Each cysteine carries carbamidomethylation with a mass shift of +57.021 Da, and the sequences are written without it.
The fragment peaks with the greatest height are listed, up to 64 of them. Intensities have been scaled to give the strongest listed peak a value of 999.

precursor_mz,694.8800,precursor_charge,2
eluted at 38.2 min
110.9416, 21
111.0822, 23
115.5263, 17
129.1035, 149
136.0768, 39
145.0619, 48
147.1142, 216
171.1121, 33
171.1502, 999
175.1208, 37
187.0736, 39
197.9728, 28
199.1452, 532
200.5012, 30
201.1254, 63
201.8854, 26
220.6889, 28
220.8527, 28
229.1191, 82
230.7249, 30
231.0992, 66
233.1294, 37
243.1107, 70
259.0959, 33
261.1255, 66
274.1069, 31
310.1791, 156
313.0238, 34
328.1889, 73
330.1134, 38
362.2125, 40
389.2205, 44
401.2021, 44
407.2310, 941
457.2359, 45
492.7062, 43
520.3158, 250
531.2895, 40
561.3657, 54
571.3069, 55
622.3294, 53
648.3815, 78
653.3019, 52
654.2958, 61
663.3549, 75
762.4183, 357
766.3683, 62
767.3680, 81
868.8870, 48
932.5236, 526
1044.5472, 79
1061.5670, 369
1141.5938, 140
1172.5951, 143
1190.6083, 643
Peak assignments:
mz,ion
129.1035,y(1)-H2O+
136.0768,Y immonium
147.1142,y(1)+
171.1121,int(GL)
171.1502,a(2)+
187.0736,int(EG)
199.1452,b(2)+
201.1254,int(VE-CO)
229.1191,int(VE)
231.0992,int(EE-CO)
233.1294,int(PY-CO)
243.1107,int(NQ)
259.0959,int(EE)
261.1255,int(PY)
310.1791,y(2)+
328.1889,b(3)+
389.2205,y(3)-H2O+
407.2310,y(3)+
457.2359,b(4)+
520.3158,y(4)+
531.2895,y(9)++
648.3815,y(5)+
762.4183,y(6)+
932.5236,y(8)+
1044.5472,y(9)-NH3+
1061.5670,y(9)+
1172.5951,y(10)-H2O+
1190.6083,y(10)+
Candidates:
  VVEEGLNQLPYK: high
PTMs: none; Chemical formula: C63H101N15O20; Theoretical neutral mass: 1387.7347 Da; Precursor mass error: +7.7 ppm; Share of listed intensity explained: 83%; Cleavages seen: 9 of 11; Protein match: Uracil phosphoribosyltransferase homolog (UPRT, Q96BW1); Location: 147-158; Protein's organism: Homo sapiens; Observed mass: 1387.745 Da; Order taken from the database: G5-L6

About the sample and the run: Biological source: Homo sapiens. Fragmented using HCD.